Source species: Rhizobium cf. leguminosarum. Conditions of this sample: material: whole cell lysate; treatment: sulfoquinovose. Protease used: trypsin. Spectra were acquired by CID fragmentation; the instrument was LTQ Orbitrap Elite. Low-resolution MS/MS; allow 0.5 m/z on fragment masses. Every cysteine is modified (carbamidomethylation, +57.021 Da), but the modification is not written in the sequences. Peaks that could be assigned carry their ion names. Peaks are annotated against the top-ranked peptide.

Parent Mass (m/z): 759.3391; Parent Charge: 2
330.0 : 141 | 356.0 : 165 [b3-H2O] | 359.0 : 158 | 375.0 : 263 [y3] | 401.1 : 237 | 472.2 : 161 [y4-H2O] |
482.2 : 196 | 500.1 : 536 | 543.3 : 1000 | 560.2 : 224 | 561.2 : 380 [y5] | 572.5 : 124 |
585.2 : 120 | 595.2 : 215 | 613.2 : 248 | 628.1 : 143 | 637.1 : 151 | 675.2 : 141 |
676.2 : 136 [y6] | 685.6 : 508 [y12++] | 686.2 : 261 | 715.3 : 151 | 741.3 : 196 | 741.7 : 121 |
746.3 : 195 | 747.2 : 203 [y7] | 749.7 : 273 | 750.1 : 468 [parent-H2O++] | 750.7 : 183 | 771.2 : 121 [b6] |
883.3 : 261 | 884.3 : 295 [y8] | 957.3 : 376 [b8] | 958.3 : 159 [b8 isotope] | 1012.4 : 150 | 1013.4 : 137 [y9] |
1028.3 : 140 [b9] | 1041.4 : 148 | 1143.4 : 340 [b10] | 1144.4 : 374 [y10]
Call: FPEMEHADAN[+0.9840]SIR
Probability correct: 0.98
Molecular formula: C64H96N18O23S
Share of listed intensity explained: 43%
Cleavages seen: 9 of 12
Observed mass: 1516.664 Da
Stretches of unproven order: P2-E3, S11-R13